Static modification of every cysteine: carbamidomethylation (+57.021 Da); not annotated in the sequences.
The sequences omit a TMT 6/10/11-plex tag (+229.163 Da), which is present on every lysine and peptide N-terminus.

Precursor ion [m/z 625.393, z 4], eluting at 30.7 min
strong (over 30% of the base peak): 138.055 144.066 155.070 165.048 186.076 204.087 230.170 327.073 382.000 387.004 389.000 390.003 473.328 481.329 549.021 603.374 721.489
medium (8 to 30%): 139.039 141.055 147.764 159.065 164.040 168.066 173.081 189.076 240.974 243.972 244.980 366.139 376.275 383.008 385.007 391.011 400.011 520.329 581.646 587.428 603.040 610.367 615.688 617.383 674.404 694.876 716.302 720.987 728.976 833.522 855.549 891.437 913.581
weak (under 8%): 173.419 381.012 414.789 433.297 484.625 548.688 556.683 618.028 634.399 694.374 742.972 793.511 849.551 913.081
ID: SKPKSTPAVIQGPSGK
Estimated probability: 90%
Chemical formula: C101[13C]16H200N24[15N]4O30 | Explained intensity: 11% | Bond coverage: 6 of 15 | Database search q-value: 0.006 | Organism: Homo sapiens | Neutral mass: 2497.543 Da | Residues whose order the peaks leave open: S1-A8, V9-Q11
Interpreted peaks: 230.170 -> whole tag, 376.275 -> y1, 433.297 -> y2, 520.329 -> y3, 617.383 -> y4, 674.404 -> y5, 742.972 -> b8 2+, 833.522 -> precursor 3+, 913.081 -> b11 2+, 913.581 -> b11 2+ isotope

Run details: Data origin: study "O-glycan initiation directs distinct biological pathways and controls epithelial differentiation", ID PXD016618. The sample material stems from Homo sapiens. Recorded for this sample: run type: fraction series; strain: HaCaT; material: keratinocyte cell line; extract: Jacalin lectin enriched desialylated O-glycopeptides; method: TMT10plex, Orbitrap Fusion, HCD/ETD; mixed conditions: wild type, GALNT1 knockout, GALNT2 knockout, GALNT3 knockout (three clones each); fraction: high pH fraction 8. Peptides were generated by digestion with trypsin.